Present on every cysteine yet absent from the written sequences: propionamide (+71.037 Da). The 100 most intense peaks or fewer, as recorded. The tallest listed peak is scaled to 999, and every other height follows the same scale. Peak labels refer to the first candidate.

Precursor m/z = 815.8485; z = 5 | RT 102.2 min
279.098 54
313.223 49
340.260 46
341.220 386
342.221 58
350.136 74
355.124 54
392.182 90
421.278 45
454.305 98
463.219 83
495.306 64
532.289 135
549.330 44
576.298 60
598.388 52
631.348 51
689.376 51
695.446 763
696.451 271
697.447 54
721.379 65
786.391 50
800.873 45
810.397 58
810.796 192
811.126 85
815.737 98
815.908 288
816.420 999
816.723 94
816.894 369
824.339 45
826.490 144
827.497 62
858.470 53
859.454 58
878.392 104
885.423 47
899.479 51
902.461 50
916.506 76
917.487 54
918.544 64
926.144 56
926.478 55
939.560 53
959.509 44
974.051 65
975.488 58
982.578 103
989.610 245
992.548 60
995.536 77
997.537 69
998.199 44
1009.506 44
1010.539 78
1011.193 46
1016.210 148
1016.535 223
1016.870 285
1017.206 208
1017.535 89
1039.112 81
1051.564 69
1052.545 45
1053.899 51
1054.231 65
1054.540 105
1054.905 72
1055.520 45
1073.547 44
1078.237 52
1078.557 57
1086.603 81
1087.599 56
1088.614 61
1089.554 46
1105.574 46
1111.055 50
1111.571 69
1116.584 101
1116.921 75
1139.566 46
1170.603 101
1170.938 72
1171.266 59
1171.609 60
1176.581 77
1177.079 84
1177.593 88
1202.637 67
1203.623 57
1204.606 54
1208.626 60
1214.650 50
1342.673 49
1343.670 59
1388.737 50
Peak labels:
a3	313.22
int(LLI)	340.26
b3	341.22
b3 13C	342.22
int(YDA)	350.14
int(LYD)	392.18
int(PPLI)	421.28
b4	454.31
int(LYDA)	463.22
y5	598.39
y6	695.45
y6 13C	696.45
y7	826.49
y7 13C	827.50
b8-NH3	899.48
b8	916.51
y8	939.56
y27+++	1016.21
y28+++	1053.90
y28+++ 13C	1054.23
b10	1086.60
b10 13C	1087.60
y10	1214.65
y23-H2O++	1343.67
Possible peptides:
1. NLLILYDAIGTLADSVGHHLNKPEYIQM[Oxidation]LMPPLIQK (fairly confident)
Molecular formula: C186H300N46O52S2
Precursor mass error: +9.2 ppm
Explained intensity: 29%
Bonds covered: 10 of 35
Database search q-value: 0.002
Protein match: Transportin-1 (TNPO1, Q92973)
Position in protein: 545-580
Protein's organism: Homo sapiens
Measured neutral mass: 4074.206 Da

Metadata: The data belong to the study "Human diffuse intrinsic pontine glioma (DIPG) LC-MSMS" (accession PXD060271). Sample source (organism): Homo sapiens. Proteins were proteolysed with trypsin. The instrument was Q Exactive HF, and the fragmentation method was HCD.